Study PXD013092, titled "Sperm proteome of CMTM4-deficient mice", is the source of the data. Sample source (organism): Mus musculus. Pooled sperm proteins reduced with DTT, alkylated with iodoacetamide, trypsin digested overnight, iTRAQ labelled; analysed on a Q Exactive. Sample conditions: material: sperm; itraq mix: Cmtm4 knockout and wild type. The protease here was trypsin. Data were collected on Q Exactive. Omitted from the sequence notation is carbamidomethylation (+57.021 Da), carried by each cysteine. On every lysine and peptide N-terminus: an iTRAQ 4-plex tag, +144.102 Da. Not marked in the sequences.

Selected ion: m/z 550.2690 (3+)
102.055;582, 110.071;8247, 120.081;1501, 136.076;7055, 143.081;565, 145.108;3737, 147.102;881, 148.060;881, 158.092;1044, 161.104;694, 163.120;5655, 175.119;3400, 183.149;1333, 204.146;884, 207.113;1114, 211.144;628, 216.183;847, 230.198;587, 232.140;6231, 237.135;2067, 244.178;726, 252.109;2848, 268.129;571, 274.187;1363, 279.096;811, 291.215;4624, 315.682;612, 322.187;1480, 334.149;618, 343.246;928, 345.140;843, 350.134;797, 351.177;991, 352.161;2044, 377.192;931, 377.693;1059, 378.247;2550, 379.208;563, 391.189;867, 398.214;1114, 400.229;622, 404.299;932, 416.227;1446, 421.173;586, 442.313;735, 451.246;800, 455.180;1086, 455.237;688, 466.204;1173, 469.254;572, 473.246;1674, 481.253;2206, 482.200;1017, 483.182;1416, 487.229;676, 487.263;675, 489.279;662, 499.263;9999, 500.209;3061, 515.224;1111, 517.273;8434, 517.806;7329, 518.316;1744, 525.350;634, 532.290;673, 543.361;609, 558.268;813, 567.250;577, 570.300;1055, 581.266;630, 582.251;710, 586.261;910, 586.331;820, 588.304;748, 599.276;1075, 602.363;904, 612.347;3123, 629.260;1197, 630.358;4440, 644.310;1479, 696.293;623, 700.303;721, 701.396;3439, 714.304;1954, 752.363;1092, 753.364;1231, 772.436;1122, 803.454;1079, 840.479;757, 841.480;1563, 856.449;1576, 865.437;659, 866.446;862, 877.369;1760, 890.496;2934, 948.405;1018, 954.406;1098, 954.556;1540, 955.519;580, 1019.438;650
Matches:
- SPSTIAAYDVHNTE (confidence 99%)
Elemental formula: C68[13C]3H109N18[15N]O26
Monoisotopic mass: 1647.7862 Da
Error: -0.6 ppm
Explained intensity: 53%
Backbone bonds with an ion: 10 of 13
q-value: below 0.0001
Protein: Spermatogenesis-associated protein 33 (Spata33, Q8C624)
Protein positions: 119-132
Observed mass: 1647.785 Da
Order not shown by the fragments: P2-S3, H11-T13
Peak assignments: 102.055 -> imm. E; 110.071 -> imm. H; 136.076 -> imm. Y; 143.081 -> AA internal; 145.108 -> tag ion; 148.060 -> y1; 204.146 -> a1; 232.140 -> b1; 237.135 -> VH internal; 252.109 -> HN internal; 279.096 -> YD internal; 345.140 -> y3-H2O; 350.134 -> AYD internal; 351.177 -> VHN internal; 352.161 -> DVH internal; 398.214 -> b3-H2O; 416.227 -> b3; 421.173 -> AAYD internal; 466.204 -> DVHN internal; 482.200 -> y4-H2O; 483.182 -> y4-NH3; 489.279 -> a4; 499.263 -> b4-H2O; 500.209 -> y4; 515.224 -> YDVH internal; 517.273 -> b4; 581.266 -> y5-H2O; 582.251 -> y5-NH3; 599.276 -> y5; 602.363 -> a5; 612.347 -> b5-H2O; 630.358 -> b5; 696.293 -> y6-H2O; 701.396 -> b6; 714.304 -> y6; 772.436 -> b7; 877.369 -> y7; 948.405 -> y8; 1019.438 -> y9